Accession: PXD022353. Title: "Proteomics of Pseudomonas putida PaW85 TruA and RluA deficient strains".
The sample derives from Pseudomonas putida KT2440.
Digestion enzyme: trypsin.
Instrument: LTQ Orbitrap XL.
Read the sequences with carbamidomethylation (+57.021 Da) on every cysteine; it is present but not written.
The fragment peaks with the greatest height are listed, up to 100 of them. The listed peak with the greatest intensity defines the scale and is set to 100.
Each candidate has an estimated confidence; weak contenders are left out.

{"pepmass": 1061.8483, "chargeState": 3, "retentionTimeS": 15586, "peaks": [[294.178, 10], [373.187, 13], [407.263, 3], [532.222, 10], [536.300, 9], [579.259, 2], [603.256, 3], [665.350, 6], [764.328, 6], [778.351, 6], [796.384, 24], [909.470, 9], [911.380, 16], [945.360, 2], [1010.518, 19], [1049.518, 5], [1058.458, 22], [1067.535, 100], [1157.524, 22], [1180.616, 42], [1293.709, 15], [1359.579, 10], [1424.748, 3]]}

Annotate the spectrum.
294.178: y_2, 373.187: b_3, 407.263: y_3, 536.300: y_4, 665.350: y_5, 764.328: b_6, 796.384: y_6, 909.470: y_7, 911.380: b_7, 1010.518: y_8, 1049.518: y_9-18, 1058.458: b_8, 1067.535: y_9, 1157.524: b_9, 1180.616: y_10, 1293.709: y_11, 1359.579: b_11, 1424.748: y_12

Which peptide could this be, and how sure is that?
VICFDEFFVSDITDAMILGTLMEELFK - 0.99